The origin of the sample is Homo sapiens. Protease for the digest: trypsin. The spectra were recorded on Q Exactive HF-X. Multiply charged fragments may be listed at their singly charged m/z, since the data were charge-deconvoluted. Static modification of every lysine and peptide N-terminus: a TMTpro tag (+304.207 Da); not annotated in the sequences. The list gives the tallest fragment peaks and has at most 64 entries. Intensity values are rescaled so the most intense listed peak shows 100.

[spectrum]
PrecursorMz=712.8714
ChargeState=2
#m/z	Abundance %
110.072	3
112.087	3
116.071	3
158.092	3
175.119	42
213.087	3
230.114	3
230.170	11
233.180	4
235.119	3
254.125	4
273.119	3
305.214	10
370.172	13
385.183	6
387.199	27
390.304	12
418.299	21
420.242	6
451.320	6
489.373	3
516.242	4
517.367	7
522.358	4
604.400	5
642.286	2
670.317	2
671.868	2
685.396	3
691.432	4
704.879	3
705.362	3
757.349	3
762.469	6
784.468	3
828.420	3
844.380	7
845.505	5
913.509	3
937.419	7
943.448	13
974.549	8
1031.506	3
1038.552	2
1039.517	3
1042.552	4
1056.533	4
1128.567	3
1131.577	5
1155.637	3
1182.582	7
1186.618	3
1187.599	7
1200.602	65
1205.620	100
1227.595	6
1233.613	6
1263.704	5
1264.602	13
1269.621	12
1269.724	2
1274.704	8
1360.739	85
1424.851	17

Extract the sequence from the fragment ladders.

Precursor m/z 712.8714, charge 2+, neutral mass 1423.728 Da.

The y-ion series, read from the C-terminus, with a start of 19.018 (water plus a proton):
y1 175.119: +156.101 = R
y3 387.199: +212.080 = perhaps D + P (order unknown)
y4 516.242: +129.043 = E
The whole peptide (MH+) lies 908.49 above the last y ion, matching a gap that this step does not resolve

b series (read from the N-terminus; start 1.007, a proton):
b1 418.299: +417.292 = L/I with the terminal +304.21
b2 517.367: +99.068 = V
b3 604.400: +87.033 = S
b4 691.432: +87.032 = S
b5 762.469: +71.037 = A
b7 1038.552: +276.083 = perhaps E + M(+15.99) (order unknown)
Taking water and the last b ion from MH+ leaves 368.17 = a gap that this step does not resolve

From b 762.469, y 516.242 and the neutral mass: 147.03 = M(+15.99)

Sequence with mass gaps: LVSSAM[Oxidation]E[212.080]R. Any L could be I.

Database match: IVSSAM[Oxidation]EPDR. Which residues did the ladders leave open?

212.080: PD, 212.080 by calculation
Total: 1423.730 Da calculated, 1423.728 Da from the precursor.

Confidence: very strong, 99%
Peaks accounted for: imm R-NH3 112.087; y1-NH3 158.092; y1 175.119; y2-NH3 273.119; whole tag 305.214; y3-NH3 370.172; y3 387.199; a1 390.304; b1 418.299; a2 489.373; y4 516.242; b2 517.367; b3 604.400; y6-CH4SO 670.317; b4 691.432; y7-CH4SO 757.349; b5 762.469; y8-CH4SO 844.380; b6-CH4SO 845.505; y9-CH4SO 943.448; b7-CH4SO 974.549; b7 1038.552